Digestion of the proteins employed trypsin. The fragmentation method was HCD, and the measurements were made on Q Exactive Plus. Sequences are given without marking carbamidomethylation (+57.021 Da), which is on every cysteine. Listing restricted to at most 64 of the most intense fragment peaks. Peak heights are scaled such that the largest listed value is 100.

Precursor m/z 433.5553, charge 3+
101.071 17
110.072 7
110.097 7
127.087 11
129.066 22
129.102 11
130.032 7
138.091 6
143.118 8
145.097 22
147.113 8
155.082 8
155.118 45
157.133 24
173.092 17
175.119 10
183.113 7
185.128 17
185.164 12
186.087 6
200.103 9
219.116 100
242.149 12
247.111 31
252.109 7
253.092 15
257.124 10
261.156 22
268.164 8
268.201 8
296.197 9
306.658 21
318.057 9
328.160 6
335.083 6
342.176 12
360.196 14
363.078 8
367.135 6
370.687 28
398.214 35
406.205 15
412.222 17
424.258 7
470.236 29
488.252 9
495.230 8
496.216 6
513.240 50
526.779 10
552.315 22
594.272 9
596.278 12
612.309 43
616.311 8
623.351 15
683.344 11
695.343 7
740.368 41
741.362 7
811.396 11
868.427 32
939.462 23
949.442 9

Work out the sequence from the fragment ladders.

The precursor appears at m/z 433.5553 with charge 3+; its neutral mass is 1297.644 Da.

The y series goes from the C-terminus, and its starting value is water plus a proton (19.018):
y1 147.113: +128.095 = K
y2 261.156: +114.043 = N
y3 398.214: +137.058 = H
y4 513.240: +115.026 = D
y5 612.309: +99.069 = V
y6 683.344: +71.035 = A
y7 740.368: +57.024 = G
y ion 868.427: +128.059 = tentatively Q, or A + G, order unknown
y ion 939.462: +71.035 = A
What is left from the last y ion to MH+: 359.19 = a gap, not read here

b series | from N-terminus | start H+ (1.007):
b2 247.111: +246.104 = tentatively M(+15.99) + V, order unknown
b3 360.196: +113.085 = L/I
b ion 488.252: +128.056 = tentatively Q, or A + G, order unknown
b ion 616.311: +128.059 = tentatively Q, or A + G, order unknown

The complement of y 868.427 lies 57.02 from b 488.252: G
The complement of y 740.368 lies 71.04 from b 488.252: A

These steps get as far as {246.104}LAGAGAVDHNK, leaving the gaps open. L = Leu or Ile.

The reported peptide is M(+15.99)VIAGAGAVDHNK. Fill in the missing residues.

M(+15.99)V accounts for the 246.104 gap (calc. 246.104).
Total: 1297.645 Da calculated, 1297.644 Da from the precursor.

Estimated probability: 0.99
Peak assignments:
147.11 → y1
261.16 → y2
398.21 → y3
513.24 → y4
257.12 → y4++
612.31 → y5
306.66 → y5++
683.34 → y6
342.18 → y6++
740.37 → y7
370.69 → y7++
406.21 → y8++
868.43 → y9
939.46 → y10
470.24 → y10++
526.78 → y11++
247.11 → b2
360.20 → b3
488.25 → b5
616.31 → b7
129.10 → y1-H2O
495.23 → y4-H2O
496.22 → y4-NH3
183.11 → b2-CH4SO
296.20 → b3-CH4SO
552.32 → b7-CH4SO
623.35 → b8-CH4SO
219.12 → a2
412.22 → precursor-CH4SO+++
101.07 → AG-CO internal
129.07 → AG internal
157.13 → IA-CO internal
185.13 → IA internal
186.09 → GAG internal
200.10 → AGA internal
242.15 → IAG internal
252.11 → HN internal
253.09 → DH internal
367.14 → DHN internal
110.07 → Imm-H